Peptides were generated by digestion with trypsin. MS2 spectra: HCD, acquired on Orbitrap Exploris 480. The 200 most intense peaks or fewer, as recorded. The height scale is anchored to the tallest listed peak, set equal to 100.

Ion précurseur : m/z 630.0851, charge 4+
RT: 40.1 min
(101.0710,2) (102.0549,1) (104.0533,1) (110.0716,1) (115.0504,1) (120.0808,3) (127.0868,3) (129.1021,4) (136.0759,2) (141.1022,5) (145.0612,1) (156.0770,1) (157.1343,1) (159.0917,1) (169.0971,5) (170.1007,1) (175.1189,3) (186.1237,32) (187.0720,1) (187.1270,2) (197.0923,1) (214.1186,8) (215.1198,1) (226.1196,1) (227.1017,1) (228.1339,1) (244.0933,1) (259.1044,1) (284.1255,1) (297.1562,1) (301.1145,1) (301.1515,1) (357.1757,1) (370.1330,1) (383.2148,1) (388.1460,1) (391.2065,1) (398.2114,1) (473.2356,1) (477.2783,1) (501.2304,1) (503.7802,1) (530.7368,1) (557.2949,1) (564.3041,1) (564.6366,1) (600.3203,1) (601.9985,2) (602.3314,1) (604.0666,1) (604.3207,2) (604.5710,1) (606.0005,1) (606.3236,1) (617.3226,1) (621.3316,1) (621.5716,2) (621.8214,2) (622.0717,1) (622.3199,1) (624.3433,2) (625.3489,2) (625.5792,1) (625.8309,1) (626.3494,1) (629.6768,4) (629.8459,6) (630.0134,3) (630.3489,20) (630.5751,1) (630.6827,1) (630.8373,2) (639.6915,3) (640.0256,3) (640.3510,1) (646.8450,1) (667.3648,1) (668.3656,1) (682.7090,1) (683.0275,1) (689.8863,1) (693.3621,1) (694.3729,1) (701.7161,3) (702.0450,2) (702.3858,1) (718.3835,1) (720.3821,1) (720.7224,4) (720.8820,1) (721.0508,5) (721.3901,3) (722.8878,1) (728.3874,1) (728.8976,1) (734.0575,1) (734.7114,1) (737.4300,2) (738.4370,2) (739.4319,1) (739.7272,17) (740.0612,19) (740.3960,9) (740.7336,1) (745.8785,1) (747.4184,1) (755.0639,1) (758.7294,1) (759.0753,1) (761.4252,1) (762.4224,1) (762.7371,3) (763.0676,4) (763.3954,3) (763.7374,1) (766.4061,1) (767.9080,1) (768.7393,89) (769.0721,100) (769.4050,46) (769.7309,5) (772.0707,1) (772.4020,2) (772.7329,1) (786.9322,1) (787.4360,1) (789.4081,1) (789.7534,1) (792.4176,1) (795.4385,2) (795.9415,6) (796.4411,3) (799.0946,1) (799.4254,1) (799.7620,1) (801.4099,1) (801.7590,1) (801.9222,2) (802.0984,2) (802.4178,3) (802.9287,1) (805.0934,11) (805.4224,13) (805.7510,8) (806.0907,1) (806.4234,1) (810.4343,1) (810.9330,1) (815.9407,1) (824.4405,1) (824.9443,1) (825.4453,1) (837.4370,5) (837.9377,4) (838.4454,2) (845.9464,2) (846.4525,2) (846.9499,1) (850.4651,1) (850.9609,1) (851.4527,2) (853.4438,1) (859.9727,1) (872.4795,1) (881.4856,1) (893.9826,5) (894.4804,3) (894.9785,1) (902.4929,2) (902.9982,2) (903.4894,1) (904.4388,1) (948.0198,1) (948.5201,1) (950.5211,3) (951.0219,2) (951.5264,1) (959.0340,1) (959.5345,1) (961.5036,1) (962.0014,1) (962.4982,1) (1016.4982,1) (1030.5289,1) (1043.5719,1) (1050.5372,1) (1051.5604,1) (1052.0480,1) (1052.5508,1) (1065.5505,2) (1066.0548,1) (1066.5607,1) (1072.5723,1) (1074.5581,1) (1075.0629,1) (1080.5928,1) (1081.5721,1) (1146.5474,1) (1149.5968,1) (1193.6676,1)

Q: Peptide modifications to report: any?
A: Negative.

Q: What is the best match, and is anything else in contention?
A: NVSGGGELLAYFFRLPRQEHAR
How sure: 0.99
Other possibilities: nothing close

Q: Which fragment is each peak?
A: 101.07 -> immonium Q; 102.05 -> immonium E; 110.07 -> immonium H; 115.05 -> int GG; 120.08 -> immonium F; 136.08 -> immonium Y; 145.06 -> int SG; 175.12 -> y1; 186.12 -> a2; 187.07 -> int GE; 187.13 -> a2 M+1; 197.09 -> b2-NH3; 214.12 -> b2; 215.12 -> b2 M+1; 244.09 -> int GGE; 259.10 -> int SGGG; 284.13 -> b3-NH3; 301.11 -> int GGGE; 301.15 -> b3; 357.18 -> int GGEL; 383.21 -> y3; 503.78 -> y8^2+; 564.30 -> y13^3+; 564.64 -> y13^3+ M+1; 602.00 -> y14^3+; 602.33 -> y14^3+ M+1; 625.58 -> parent-H2O^4+; 625.83 -> parent-NH3^4+; 639.69 -> y15^3+; 640.03 -> y15^3+ M+1; 646.85 -> y10-NH3^2+; 682.71 -> y16^3+; 701.72 -> y17^3+; 702.05 -> y17^3+ M+1; 702.39 -> y17^3+ M+2; 720.38 -> y11-NH3^2+; 720.72 -> y18^3+; 720.88 -> y11-NH3^2+ M+1; 721.05 -> y18^3+ M+1; 721.39 -> y18^3+ M+2; 728.90 -> y11^2+; 739.73 -> y19^3+; 740.06 -> y19^3+ M+1; 740.40 -> y19^3+ M+2; 740.73 -> y19^3+ M+3; 768.74 -> y20^3+; 769.07 -> y20^3+ M+1; 769.41 -> y20^3+ M+2; 801.76 -> y21^3+; 801.92 -> y12-NH3^2+; 802.10 -> y21^3+ M+1; 802.42 -> y12-NH3^2+ M+1; 810.43 -> y12^2+; 810.93 -> y12^2+ M+1; 837.44 -> y13-NH3^2+; 837.94 -> y13-NH3^2+ M+1; 838.45 -> y13-NH3^2+ M+2; 845.95 -> y13^2+; 846.45 -> y13^2+ M+1; 846.95 -> y13^2+ M+2; 893.98 -> y14-NH3^2+; 894.48 -> y14-NH3^2+ M+1; 894.98 -> y14-NH3^2+ M+2; 902.49 -> y14^2+; 903.00 -> y14^2+ M+1; 950.52 -> y15-NH3^2+; 951.02 -> y15-NH3^2+ M+1; 951.53 -> y15-NH3^2+ M+2; 959.03 -> y15^2+; 959.53 -> y15^2+ M+1
Likely also present: APQPDAIINEVIFSSRK, charge 3, m/z 629.01; its peaks: 169.10 -> b2; 297.16 -> b3; 477.28 -> y4; 624.34 -> y5; 693.36 -> b7; 737.43 -> y6